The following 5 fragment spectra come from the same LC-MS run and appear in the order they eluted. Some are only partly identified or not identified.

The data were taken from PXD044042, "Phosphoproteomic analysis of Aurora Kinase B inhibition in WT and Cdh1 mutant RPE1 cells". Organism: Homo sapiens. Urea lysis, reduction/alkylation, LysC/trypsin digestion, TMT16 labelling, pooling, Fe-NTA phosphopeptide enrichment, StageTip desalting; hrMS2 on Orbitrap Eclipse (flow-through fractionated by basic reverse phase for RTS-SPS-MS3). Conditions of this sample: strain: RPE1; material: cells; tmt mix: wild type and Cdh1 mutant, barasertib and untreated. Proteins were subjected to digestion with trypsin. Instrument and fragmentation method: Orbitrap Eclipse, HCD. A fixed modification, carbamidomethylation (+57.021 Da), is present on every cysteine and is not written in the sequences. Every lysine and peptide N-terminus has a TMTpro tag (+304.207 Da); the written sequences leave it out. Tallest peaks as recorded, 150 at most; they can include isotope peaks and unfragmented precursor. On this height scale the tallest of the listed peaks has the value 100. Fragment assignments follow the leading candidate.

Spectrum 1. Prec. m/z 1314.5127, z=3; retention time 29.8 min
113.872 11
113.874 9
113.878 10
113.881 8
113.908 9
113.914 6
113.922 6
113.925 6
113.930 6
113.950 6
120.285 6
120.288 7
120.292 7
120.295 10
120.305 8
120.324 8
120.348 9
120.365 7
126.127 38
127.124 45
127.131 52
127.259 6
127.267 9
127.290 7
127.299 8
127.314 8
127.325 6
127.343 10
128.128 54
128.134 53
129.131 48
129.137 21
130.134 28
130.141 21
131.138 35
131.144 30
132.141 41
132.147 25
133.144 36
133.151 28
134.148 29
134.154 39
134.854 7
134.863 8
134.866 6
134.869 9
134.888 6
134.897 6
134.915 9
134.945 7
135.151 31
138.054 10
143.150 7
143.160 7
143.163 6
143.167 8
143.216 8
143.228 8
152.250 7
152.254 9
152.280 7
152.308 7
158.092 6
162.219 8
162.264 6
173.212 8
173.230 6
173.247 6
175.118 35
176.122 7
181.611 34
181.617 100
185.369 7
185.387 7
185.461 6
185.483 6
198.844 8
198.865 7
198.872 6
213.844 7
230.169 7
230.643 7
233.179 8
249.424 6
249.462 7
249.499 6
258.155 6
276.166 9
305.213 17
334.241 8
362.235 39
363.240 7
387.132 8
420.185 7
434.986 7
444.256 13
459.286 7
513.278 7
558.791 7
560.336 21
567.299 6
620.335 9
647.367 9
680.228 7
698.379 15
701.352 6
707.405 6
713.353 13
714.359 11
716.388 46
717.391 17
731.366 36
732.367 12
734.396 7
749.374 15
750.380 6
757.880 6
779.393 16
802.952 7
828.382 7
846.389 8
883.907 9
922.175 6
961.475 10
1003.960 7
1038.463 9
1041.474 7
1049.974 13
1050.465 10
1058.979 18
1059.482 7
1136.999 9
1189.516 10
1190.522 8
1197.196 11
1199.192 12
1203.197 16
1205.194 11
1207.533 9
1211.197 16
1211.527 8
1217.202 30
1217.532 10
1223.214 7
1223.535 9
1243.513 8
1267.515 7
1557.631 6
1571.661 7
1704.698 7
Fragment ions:
y1+: 175.12
y2+: 276.17
y6+: 620.34
y7+: 749.37
y10++: 567.30
b1+: 362.24
b2+: 459.29
b3+: 560.34
b4+: 647.37
y1-NH3+: 158.09
y2-H2O+: 258.16
y4-H2O+: 444.26
y7-H2O+: 731.37
y8-H2O+: 846.39
b5-H3PO4+: 716.39
a1+: 334.24
int. PCE: 387.13
cleaved tag: 305.21
tag reporter: 126.13
tag reporter: 127.12
tag reporter: 127.13
tag reporter: 128.13
tag reporter: 128.13
tag reporter: 129.13
tag reporter: 129.14
tag reporter: 130.13
tag reporter: 130.14
tag reporter: 131.14
tag reporter: 131.14
tag reporter: 132.14
tag reporter: 132.15
tag reporter: 133.14
tag reporter: 133.15
tag reporter: 134.15
tag reporter: 134.15
tag reporter: 135.15
y1+ isotope: 176.12
b1+ isotope: 363.24
b5-H3PO4+ isotope: 717.39
y7-H2O+ isotope: 732.37
y7+ isotope: 750.38
Call: GPTSS[Phospho]PCEEEGDEGEEDRT[Phospho]S[Phospho]DLRDEASSVTR, probability 50%
Observed mass: 3940.516 Da

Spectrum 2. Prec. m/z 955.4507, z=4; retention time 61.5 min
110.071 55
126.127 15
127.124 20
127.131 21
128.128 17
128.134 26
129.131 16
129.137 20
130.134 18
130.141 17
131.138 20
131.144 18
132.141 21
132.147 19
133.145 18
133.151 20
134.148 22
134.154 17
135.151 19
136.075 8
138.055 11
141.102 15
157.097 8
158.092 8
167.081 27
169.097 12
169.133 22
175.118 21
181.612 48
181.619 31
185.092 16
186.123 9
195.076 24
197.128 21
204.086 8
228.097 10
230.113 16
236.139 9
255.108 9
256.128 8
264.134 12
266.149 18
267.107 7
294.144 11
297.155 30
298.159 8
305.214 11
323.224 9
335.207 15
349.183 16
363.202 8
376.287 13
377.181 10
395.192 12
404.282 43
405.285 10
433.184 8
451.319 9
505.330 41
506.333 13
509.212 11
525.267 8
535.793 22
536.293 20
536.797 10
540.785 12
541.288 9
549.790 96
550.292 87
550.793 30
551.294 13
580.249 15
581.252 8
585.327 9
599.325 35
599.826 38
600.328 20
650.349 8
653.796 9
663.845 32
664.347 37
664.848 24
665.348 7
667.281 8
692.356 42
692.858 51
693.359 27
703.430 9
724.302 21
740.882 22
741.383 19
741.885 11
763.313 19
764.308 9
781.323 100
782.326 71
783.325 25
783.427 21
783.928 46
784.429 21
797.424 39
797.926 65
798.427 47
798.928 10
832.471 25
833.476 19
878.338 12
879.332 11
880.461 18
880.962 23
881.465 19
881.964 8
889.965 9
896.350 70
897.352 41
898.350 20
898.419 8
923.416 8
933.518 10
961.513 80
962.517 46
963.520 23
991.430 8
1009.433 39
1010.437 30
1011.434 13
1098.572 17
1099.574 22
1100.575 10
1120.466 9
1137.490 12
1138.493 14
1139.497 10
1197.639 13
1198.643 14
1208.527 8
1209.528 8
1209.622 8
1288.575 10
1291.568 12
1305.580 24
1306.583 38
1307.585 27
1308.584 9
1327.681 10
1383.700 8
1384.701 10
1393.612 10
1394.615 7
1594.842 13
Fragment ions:
y1+: 175.12
y3+: 349.18
y4+: 509.21
y4++: 255.11
y5+: 580.25
y6+: 667.28
y7+: 724.30
y8+: 781.32
y9+: 896.35
y10+: 1009.43
y11+: 1137.49
y12+: 1208.53
y13+: 1305.58
b1+: 404.28
b2+: 505.33
b4+: 703.43
b5+: 832.47
b6+: 961.51
b7+: 1098.57
b7++: 549.79
b8+: 1197.64
b8++: 599.33
b9++: 663.85
b10+: 1383.70
b10++: 692.36
b11++: 740.88
b12++: 797.42
y1-NH3+: 158.09
y8-H2O+: 763.31
y9-H2O+: 878.34
y10-H2O+: 991.43
y11-NH3+: 1120.47
y24-H2O++: 1209.53
b7-H2O++: 540.79
b14-H2O++: 880.46
a1+: 376.29
a6+: 933.52
int. PA-CO: 141.10
int. PS-CO: 157.10
int. PS-H2O: 167.08
int. PA: 169.10
int. PV-CO: 169.13
int. PS: 185.09
int. PV: 197.13
int. SPA: 256.13
int. EH: 267.11
int. PAQ: 297.16
int. PAQLN[Deamidated]: 525.27
immonium H: 110.07
cleaved tag: 305.21
tag reporter: 126.13
tag reporter: 127.12
tag reporter: 127.13
tag reporter: 128.13
tag reporter: 128.13
tag reporter: 129.13
tag reporter: 129.14
tag reporter: 130.13
tag reporter: 130.14
tag reporter: 131.14
tag reporter: 131.14
tag reporter: 132.14
tag reporter: 132.15
tag reporter: 133.15
tag reporter: 133.15
tag reporter: 134.15
tag reporter: 134.15
tag reporter: 135.15
int. PAQ isotope: 298.16
b1+ isotope: 405.29
b2+ isotope: 506.33
b7-H2O++ isotope: 541.29
b7++ isotope: 550.29
b7++ 2nd isotope: 550.79
b7++ 3rd isotope: 551.29
y5+ isotope: 581.25
b8++ isotope: 599.83
b8++ 2nd isotope: 600.33
b9++ isotope: 664.35
b9++ 2nd isotope: 664.85
b9++ 3rd isotope: 665.35
b10++ isotope: 692.86
b10++ 2nd isotope: 693.36
b11++ isotope: 741.38
b11++ 2nd isotope: 741.89
y8+ isotope: 782.33
y8+ 2nd isotope: 783.33
b12++ isotope: 797.93
b12++ 2nd isotope: 798.43
b12++ 3rd isotope: 798.93
b5+ isotope: 833.48
b14-H2O++ isotope: 880.96
b14-H2O++ 2nd isotope: 881.47
b14-H2O++ 3rd isotope: 881.96
y9+ isotope: 897.35
y9+ 2nd isotope: 898.35
b6+ isotope: 962.52
b6+ 2nd isotope: 963.52
y10+ isotope: 1010.44
y10+ 2nd isotope: 1011.43
b7+ isotope: 1099.57
b7+ 2nd isotope: 1100.58
y11+ isotope: 1138.49
y11+ 2nd isotope: 1139.50
b8+ isotope: 1198.64
y13+ isotope: 1306.58
y13+ 2nd isotope: 1307.59
y13+ 3rd isotope: 1308.58
b10+ isotope: 1384.70
Call: VTPTEEHVEGPLPSPVT[Phospho]NGTSPAQLN[Deamidated]GGSACSSR, probability 90%
Precursor error: -1.4 ppm; Observed mass: 3817.774 Da; Order not fixed by the main ion series: P3-T4, P13-S21

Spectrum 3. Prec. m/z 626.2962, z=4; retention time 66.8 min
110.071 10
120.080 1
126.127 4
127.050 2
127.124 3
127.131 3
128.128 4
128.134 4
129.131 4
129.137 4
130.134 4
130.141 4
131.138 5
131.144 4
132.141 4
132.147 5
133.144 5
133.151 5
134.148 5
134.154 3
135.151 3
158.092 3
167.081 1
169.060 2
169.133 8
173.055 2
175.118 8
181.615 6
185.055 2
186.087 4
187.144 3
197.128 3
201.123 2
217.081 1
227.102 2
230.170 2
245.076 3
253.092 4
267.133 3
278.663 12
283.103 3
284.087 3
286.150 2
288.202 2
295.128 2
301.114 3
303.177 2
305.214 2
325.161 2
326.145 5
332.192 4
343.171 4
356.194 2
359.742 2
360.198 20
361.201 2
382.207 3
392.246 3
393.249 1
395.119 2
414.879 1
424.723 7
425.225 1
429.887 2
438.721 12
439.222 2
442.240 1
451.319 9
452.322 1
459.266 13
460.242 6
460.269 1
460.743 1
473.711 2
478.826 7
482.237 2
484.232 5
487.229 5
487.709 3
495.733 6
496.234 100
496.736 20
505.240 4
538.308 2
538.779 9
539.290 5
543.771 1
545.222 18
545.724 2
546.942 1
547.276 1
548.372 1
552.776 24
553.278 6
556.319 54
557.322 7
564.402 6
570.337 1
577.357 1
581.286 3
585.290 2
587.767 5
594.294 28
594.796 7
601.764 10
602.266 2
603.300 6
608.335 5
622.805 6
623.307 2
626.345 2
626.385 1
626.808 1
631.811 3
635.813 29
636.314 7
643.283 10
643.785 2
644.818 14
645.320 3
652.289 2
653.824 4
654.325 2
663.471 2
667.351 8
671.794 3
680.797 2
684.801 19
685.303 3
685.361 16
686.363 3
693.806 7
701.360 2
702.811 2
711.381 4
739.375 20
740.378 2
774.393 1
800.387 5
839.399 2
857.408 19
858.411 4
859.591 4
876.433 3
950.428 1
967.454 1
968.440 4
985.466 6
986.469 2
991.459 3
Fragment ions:
y1+: 175.12
y2+: 303.18
y3+: 360.20
y4+: 459.27
y5+: 556.32
y5++: 278.66
y6+: 685.36
y7+: 800.39
y8+: 857.41
y9+: 985.47
b1+: 392.25
b5++: 487.71
b6++: 545.22
b7++: 601.76
b8++: 652.29
b9++: 702.81
y1-NH3+: 158.09
y2-NH3+: 286.15
y3-NH3+: 343.17
y4-NH3+: 442.24
y5-NH3+: 539.29
y6-H2O+: 667.35
y8-H2O+: 839.40
y9-H2O+: 967.45
y9-NH3+: 968.44
y9-H2O++: 484.23
b3-H3PO4+: 608.34
b4-H3PO4+: 739.38
b5-H3PO4+: 876.43
b5-H3PO4++: 438.72
b6-H3PO4+: 991.46
b6-H3PO4++: 496.23
b7-H3PO4++: 552.78
b8-H3PO4++: 603.30
b8-H2O++: 643.28
b9-H3PO4++: 653.82
b9-H2O++: 693.81
b11-H3PO4++: 774.39
int. PV-CO: 169.13
int. GD: 173.06
int. QG: 186.09
int. PV: 197.13
int. DE-CO: 217.08
int. EP: 227.10
int. DE: 245.08
int. HD: 253.09
int. QGD: 301.11
int. PVGQ: 382.21
immonium H: 110.07
immonium F: 120.08
cleaved tag: 305.21
tag reporter: 126.13
tag reporter: 127.12
tag reporter: 127.13
tag reporter: 128.13
tag reporter: 128.13
tag reporter: 129.13
tag reporter: 129.14
tag reporter: 130.13
tag reporter: 130.14
tag reporter: 131.14
tag reporter: 131.14
tag reporter: 132.14
tag reporter: 132.15
tag reporter: 133.14
tag reporter: 133.15
tag reporter: 134.15
tag reporter: 134.15
tag reporter: 135.15
y3+ isotope: 361.20
b1+ isotope: 393.25
b5-H3PO4++ isotope: 439.22
y4+ isotope: 460.27
b6-H3PO4++ isotope: 496.74
b6++ isotope: 545.72
b7-H3PO4++ isotope: 553.28
y5+ isotope: 557.32
b7++ isotope: 602.27
b8-H2O++ isotope: 643.79
b9-H3PO4++ isotope: 654.33
y6+ isotope: 686.36
b4-H3PO4+ isotope: 740.38
y8+ isotope: 858.41
y9+ isotope: 986.47
Call: SFS[Phospho]MHDLTTIQGDEPVGQR, probability 90%; or S[Phospho]FSMHDLTTIQGDEPVGQR, probability 5%
Localization is not certain.
Precursor error: -1.0 ppm; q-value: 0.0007; Observed mass: 2501.156 Da; Order not fixed by the main ion series: F2-H5

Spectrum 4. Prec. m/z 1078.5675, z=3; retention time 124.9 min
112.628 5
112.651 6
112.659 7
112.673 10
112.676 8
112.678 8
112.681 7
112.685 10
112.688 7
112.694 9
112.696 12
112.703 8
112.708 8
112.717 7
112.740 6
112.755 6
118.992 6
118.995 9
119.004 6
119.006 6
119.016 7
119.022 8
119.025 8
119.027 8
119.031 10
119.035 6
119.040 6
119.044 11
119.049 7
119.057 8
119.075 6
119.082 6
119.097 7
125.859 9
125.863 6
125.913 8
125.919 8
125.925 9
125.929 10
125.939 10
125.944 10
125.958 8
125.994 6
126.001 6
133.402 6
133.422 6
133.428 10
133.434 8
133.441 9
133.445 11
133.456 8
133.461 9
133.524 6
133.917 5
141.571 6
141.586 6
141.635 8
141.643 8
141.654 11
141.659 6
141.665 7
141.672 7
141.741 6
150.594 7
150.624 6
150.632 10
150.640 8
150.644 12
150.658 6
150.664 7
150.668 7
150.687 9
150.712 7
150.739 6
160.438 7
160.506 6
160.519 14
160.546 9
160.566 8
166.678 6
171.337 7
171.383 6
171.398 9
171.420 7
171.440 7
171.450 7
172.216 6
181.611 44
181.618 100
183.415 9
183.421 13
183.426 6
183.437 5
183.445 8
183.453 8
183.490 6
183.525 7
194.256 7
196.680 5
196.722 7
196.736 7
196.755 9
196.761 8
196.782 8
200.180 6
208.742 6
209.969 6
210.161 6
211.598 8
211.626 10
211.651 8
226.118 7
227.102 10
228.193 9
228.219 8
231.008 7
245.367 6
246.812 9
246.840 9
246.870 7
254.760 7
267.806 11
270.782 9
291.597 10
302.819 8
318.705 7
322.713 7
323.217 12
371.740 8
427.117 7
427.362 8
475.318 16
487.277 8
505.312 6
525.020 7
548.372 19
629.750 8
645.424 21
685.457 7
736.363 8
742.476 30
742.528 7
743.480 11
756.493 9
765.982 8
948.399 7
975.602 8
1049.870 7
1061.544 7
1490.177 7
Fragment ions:
y2+: 548.37
y3+: 645.42
y3++: 323.22
y4+: 742.48
y4++: 371.74
b2+: 475.32
b4+: 685.46
b5+: 756.49
y4+ isotope: 743.48
Call: GIPLAT[Phospho]GDTS[Phospho]PEPELLPGAPLPPPK picked at isotope +1, probability 50%; or GIPLATGDT[Phospho]S[Phospho]PEPELLPGAPLPPPK picked at isotope +1, probability 15%; or GIPLAT[Phospho]GDT[Phospho]SPEPELLPGAPLPPPK picked at isotope +1, probability 10%
Localization is not certain.
Observed mass: 3232.681 Da (M+1 peak)

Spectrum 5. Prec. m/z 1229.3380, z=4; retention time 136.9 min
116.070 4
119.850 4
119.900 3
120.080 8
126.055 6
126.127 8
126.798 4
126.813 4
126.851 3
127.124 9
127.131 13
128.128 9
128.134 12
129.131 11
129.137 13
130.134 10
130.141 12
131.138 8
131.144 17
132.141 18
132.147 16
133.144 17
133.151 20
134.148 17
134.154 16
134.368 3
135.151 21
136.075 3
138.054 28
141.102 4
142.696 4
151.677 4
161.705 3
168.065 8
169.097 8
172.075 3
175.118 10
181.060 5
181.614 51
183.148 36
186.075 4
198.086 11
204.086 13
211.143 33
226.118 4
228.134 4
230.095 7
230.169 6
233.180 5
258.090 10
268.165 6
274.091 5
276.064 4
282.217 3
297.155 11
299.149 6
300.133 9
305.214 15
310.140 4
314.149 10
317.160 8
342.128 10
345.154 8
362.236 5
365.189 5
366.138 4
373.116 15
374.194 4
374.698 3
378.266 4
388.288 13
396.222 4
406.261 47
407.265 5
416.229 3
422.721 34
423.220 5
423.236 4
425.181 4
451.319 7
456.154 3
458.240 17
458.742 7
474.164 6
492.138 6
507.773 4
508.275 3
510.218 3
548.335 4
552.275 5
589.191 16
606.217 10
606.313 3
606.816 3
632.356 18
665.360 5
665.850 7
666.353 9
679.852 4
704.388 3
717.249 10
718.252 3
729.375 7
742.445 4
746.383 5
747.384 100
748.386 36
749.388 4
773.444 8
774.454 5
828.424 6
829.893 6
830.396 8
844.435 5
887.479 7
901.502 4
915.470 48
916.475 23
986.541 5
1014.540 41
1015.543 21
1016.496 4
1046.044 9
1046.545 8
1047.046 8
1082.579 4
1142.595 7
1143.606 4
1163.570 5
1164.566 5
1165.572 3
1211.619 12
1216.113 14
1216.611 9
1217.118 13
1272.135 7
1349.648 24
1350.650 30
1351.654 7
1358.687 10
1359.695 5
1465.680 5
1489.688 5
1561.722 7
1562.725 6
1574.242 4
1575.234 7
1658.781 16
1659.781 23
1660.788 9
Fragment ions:
y1+: 175.12
y3+: 423.24
y4+: 552.28
y5+: 665.36
y6+: 828.42
y8+: 1016.50
y9+: 1163.57
y10+: 1349.65
y12+: 1561.72
y13+: 1658.78
y13++: 829.89
y14++: 1046.04
y17++: 1216.11
y23++: 1574.24
b1+: 406.26
b3+: 632.36
b4+: 747.38
b5+: 844.44
b6+: 915.47
b7+: 1014.54
b8+: 1142.60
b4-H2O+: 729.38
b9-H3PO4+: 1211.62
b10-H3PO4+: 1358.69
a1+: 378.27
a6+: 887.48
a7+: 986.54
int. PA-CO: 141.10
int. PA: 169.10
int. PL-CO: 183.15
int. PL: 211.14
int. QP: 226.12
int. VQ: 228.13
int. PC-CO: 230.10
int. PC: 258.09
int. PAV: 268.17
int. CD: 276.06
int. PPD: 310.14
int. PED: 342.13
int. PCD: 373.12
int. PAVQ: 396.22
int. PLVP: 407.27
int. PCDT: 474.16
int. CDTD: 492.14
int. PEDPA: 510.22
int. DK: 548.34
int. PCDTD: 589.19
int. PCDTDQ: 717.25
int. DKPP: 742.45
int. PQDK: 773.44
immonium F: 120.08
immonium Y: 136.08
cleaved tag: 305.21
tag reporter: 126.13
tag reporter: 127.12
tag reporter: 127.13
tag reporter: 128.13
tag reporter: 128.13
tag reporter: 129.13
tag reporter: 129.14
tag reporter: 130.13
tag reporter: 130.14
tag reporter: 131.14
tag reporter: 131.14
tag reporter: 132.14
tag reporter: 132.15
tag reporter: 133.14
tag reporter: 133.15
tag reporter: 134.15
tag reporter: 134.15
tag reporter: 135.15
int. PCDTDQ isotope: 718.25
b4+ isotope: 748.39
b4+ 2nd isotope: 749.39
int. PQDK isotope: 774.45
y13++ isotope: 830.40
b6+ isotope: 916.48
b7+ isotope: 1015.54
y14++ isotope: 1046.55
y14++ 2nd isotope: 1047.05
b8+ isotope: 1143.61
y9+ isotope: 1164.57
y9+ 2nd isotope: 1165.57
y17++ isotope: 1216.61
y17++ 2nd isotope: 1217.12
y10+ isotope: 1350.65
y10+ 2nd isotope: 1351.65
b10-H3PO4+ isotope: 1359.70
y12+ isotope: 1562.73
y13+ isotope: 1659.78
y13+ 2nd isotope: 1660.79
Call: TPEDPAVQS[Phospho]FPLVPCDTDQPQDKPPDWFTSYLETFR picked at isotope +2, probability 85%; or TPEDPAVQS[Phospho]FPLVPCDTDQPQDKPPDWFSTYLETFR picked at isotope +2, probability 10%
The order of two neighbouring residues is in doubt.
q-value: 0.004; Observed mass: 4913.323 Da (M+2 peak); Order not fixed by the main ion series: P2-E3, S9-V13, P14-Q19, P20-D22, P25-D26, T29-S30, T34-F35